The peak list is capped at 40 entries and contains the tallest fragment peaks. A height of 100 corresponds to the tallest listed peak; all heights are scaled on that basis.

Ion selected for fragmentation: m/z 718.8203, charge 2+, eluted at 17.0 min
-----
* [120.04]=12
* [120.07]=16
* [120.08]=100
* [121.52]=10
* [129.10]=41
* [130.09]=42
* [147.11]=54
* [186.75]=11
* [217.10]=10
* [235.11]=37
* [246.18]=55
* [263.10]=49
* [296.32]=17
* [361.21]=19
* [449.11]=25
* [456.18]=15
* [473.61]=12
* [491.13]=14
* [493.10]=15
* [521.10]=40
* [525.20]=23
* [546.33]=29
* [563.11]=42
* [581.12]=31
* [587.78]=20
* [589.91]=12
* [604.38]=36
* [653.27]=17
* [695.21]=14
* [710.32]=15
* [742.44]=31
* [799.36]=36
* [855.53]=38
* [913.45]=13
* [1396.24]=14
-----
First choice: FDFDYFDSPVGK
Estimated confidence: low
Measured neutral mass: 1435.626 Da
Identified fragments: 120.08 = imm F; 129.10 = y1-H2O; 130.09 = y1-NH3; 147.11 = y1; 235.11 = a2; 263.10 = b2; 525.20 = b4; 587.78 = y10(2+); 710.32 = precursor-NH3(2+)

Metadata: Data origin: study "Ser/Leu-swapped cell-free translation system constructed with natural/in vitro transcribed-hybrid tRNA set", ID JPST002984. Sample details: organism: none (cell-free translation system, Escherichia coli components); material: cell-free translation products (peptides). Peptides were generated by digestion with trypsin. Tandem mass spectra were obtained on Q Exactive by means of HCD fragmentation.